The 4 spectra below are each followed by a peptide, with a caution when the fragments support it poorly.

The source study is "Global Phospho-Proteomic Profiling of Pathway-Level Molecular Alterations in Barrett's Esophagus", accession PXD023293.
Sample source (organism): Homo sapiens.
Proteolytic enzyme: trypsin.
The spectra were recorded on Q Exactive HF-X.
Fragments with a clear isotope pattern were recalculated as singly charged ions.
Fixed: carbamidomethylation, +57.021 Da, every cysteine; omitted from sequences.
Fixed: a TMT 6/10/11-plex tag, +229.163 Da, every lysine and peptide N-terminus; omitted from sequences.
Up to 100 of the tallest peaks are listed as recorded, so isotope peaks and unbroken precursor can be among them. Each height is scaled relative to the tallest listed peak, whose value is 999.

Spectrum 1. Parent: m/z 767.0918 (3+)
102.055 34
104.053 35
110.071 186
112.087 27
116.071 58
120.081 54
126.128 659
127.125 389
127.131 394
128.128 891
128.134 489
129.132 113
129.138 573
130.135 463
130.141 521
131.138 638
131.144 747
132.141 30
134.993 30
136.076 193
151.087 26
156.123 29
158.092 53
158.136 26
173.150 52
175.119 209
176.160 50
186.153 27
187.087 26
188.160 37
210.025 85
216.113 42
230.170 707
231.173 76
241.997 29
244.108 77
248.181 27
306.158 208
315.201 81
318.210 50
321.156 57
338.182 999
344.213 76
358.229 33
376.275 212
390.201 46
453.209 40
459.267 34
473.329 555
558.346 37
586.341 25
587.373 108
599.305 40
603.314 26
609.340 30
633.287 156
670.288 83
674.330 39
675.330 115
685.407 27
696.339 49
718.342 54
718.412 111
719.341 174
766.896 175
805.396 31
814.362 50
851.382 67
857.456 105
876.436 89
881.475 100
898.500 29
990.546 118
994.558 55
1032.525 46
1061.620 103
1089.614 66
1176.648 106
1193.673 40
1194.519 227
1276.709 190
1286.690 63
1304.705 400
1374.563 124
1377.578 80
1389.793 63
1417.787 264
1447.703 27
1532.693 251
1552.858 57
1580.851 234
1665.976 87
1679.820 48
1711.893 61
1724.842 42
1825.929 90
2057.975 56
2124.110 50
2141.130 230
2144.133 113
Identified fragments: y1+ +K (376.275), y2+ +P (473.329), y3+ +N (587.373), y4+ +M (718.412), y5+ +Y (881.475), y6+ +L (994.558), y10+ (1665.976), b1+ +C (390.201), b3+ +QD (633.287), b4+ +K (990.546), b5+ +V (1089.614), b6+ +S (1176.648), b7+ +Q (1304.705), b8+ +L (1417.787), b9+ +Y (1580.851), b10+ +M (1711.893), b11+ +N (1825.929), b7-H2O+ (1286.690), a5+ (1061.620), a7+ (1276.709), a8+ (1389.793), a9+ (1552.858), imm. M (104.053), imm. Y (136.076), tag ion (230.170), tag reporter (126.128), tag reporter (127.125), tag reporter (127.131), tag reporter (128.128), tag reporter (128.134), tag reporter (129.132), tag reporter (129.138), tag reporter (130.135), tag reporter (130.141), tag reporter (131.138), tag reporter (131.144), tag reporter M+1 (132.141), tag ion M+1 (231.173)
Best match: CQDKVSQLYMNPK isolated at M+1
Est. probability: 0.99

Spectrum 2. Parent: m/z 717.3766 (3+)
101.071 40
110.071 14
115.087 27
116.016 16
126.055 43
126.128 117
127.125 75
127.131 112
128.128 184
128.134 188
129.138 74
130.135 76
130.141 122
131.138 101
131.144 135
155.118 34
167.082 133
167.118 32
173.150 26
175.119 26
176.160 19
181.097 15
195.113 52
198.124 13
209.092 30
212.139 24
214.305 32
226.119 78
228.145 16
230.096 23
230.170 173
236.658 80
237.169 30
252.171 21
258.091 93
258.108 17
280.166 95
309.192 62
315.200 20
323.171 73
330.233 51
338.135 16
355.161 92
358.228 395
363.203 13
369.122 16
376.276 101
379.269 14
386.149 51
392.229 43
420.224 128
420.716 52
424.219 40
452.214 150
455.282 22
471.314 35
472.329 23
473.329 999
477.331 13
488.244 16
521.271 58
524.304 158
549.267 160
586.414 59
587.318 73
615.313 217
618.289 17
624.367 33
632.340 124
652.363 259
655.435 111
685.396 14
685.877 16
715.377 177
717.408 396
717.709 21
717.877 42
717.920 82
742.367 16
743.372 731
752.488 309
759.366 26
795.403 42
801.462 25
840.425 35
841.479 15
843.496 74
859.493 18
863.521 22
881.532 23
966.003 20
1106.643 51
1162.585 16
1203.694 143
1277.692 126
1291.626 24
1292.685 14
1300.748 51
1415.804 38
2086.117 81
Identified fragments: y1+ +K (376.276), y2+ +P (473.329), y2++ (237.169), y3+ +I (586.414), y5+ +P[+15.9949]C (859.493), b1+ +Q (358.228), b2+ +P (455.282), b3+ +C (615.313), b4+ +Q (743.372), b5+ +P (840.425), b8+ +PPQ (1162.585), b9+ +E (1291.626), y9-H2O+ (1292.685), a1+ (330.233), a3+ (587.318), a4+ (715.377), int(QPP) (323.171), int(PQE) (355.161), int(PCQ) (386.149), int(QPPP) (420.224), int(PPQE) (452.214), int(PPPQE) (549.267), imm. Q (101.071), tag ion (230.170), tag reporter (126.128), tag reporter (127.125), tag reporter (127.131), tag reporter (128.128), tag reporter (128.134), tag reporter (129.138), tag reporter (130.135), tag reporter (130.141), tag reporter (131.138), tag reporter (131.144)
Best match: QPCQPPPQEP[+15.9949]CIPK
Est. probability: 0.65
Next best: QPCQPPP[+15.9949]QEPCIPK (0.05); other (0.30)
These differ only in where the modification sits.

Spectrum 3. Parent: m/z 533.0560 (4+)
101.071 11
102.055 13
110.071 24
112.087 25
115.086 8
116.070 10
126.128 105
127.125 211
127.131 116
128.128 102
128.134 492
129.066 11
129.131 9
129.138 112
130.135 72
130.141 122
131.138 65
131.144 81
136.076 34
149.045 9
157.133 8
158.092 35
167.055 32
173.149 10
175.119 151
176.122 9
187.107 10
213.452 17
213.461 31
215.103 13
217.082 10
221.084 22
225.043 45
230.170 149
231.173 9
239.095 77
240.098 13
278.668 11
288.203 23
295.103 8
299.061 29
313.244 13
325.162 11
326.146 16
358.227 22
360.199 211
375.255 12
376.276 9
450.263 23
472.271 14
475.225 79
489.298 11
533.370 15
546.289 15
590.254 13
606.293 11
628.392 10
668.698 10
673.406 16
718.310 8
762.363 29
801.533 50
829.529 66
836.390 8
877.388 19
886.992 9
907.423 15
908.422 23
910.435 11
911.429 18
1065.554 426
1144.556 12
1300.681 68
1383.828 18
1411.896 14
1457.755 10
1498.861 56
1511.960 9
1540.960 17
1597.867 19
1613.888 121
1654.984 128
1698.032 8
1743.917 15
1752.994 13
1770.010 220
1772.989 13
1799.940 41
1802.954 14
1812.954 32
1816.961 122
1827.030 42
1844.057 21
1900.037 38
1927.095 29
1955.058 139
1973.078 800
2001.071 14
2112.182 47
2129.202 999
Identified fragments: y1+ +R (175.119), y3+ +GQ (360.199), y4+ +D (475.225), y5+ +N[+0.9840] (590.254), y6+ +Q (718.310), y9+ +PQK (1300.681), b1+ +Q (358.227), b2+ +N (472.271), b3+ +K (829.529), b6+ +PQK (1411.896), b8+ +QN[+0.9840] (1654.984), b9+ +D (1770.010), b10+ +G (1827.030), y1-NH3+ (158.092), b9-NH3+ (1752.994), a3+ (801.533), prec+ (2129.202), imm. Q (101.071), imm. R-NH3 (112.087), tag ion (230.170), tag reporter (126.128), tag reporter (127.125), tag reporter (127.131), tag reporter (128.128), tag reporter (128.134), tag reporter (129.131), tag reporter (129.138), tag reporter (130.135), tag reporter (130.141), tag reporter (131.138), tag reporter (131.144), y1+ M+1 (176.122), tag ion M+1 (231.173)
Best match: QNKPQKQN[+0.9840]DGQR
Est. probability: 0.98

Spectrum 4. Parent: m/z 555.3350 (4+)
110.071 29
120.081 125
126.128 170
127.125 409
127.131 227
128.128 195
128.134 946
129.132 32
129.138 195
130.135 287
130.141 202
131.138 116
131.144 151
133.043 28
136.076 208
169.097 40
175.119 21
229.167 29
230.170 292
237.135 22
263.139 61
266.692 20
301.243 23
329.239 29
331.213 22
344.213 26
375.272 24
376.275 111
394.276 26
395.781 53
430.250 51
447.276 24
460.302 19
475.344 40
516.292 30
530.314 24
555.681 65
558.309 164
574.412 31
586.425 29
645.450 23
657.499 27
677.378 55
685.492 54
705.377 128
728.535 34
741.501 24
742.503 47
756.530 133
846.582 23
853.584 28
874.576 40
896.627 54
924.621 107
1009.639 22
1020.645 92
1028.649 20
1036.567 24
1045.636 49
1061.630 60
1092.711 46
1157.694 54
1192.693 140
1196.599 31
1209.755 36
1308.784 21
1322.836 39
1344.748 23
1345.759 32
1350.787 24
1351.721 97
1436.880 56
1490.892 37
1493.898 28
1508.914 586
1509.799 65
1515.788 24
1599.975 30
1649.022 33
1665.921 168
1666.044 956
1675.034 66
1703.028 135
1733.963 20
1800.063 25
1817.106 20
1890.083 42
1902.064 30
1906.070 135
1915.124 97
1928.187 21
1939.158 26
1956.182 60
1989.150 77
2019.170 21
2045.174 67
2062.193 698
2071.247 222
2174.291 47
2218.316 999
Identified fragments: y2+ +PF (263.139), y4+ +PR (516.292), y7+ +TSK (1061.630), y10+ +PGE (1344.748), y13+ +TKS (1890.083), b1+ +V (329.239), b3++ +TK (394.276), b4+ +S (874.576), b6+ +PG (1028.649), b7+ +E (1157.694), b10+ +TSK (1703.028), b12+ +PR (1956.182), b12-NH3+ (1939.158), a1+ (301.243), a4+ (846.582), a10+ (1675.034), a12+ (1928.187), prec+ (2218.316), imm. F (120.081), tag ion (230.170), tag reporter (126.128), tag reporter (127.125), tag reporter (127.131), tag reporter (128.128), tag reporter (128.134), tag reporter (129.132), tag reporter (129.138), tag reporter (130.135), tag reporter (130.141), tag reporter (131.138), tag reporter (131.144), y10+ M+1 (1345.759)
Best match: VTKSPGETSKPRPF
Est. probability: 0.90